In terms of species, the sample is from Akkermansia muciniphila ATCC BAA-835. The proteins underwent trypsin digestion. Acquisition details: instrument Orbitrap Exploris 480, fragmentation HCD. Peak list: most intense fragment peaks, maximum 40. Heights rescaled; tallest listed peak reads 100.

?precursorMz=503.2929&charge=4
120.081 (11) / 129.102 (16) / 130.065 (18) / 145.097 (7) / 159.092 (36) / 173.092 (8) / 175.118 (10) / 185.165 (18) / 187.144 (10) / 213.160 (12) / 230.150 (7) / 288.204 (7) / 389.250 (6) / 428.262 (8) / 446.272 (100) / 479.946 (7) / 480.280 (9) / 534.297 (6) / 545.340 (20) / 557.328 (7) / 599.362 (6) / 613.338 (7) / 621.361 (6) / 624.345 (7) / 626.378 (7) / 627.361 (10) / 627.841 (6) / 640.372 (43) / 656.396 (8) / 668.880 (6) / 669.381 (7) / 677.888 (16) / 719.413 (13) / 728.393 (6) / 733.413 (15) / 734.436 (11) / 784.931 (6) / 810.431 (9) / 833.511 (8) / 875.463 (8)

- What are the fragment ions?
  175.12: y1 +R; 288.20: y2 +L; 389.25: y3 +T; 446.27: y4 +G; 545.34: y5 +V; 677.89: y11²⁺; 784.93: y13²⁺ +DV; 213.16: b2 +LV; 557.33: b5 +TKD; 656.40: b6 +V; 640.37: b11²⁺; 733.41: b12²⁺ +W; 428.26: y4-H2O; 668.88: y11-H2O²⁺; 185.17: a2; 230.15: internal TK; 624.35: internal PIRQE; 810.43: internal PIRQEW; 159.09: imm W; 669.38: y11-H2O²⁺+i

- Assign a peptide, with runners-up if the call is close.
  LVTKDVPIRQEWVGTLR
Confidence: high

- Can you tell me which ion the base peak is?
  m/z 446.272 is assigned as y4, that is, the last 4 residues (GTLR), charge 1+.

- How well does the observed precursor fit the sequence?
  The mass error is +0.1 ppm, as the calculated m/z is 503.2928.

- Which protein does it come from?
  Efflux transporter, RND family, MFP subunit (Amuc_2041, B2UP80), residues 47 to 63.

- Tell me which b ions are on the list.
  b2, b5, b6, b11 and b12.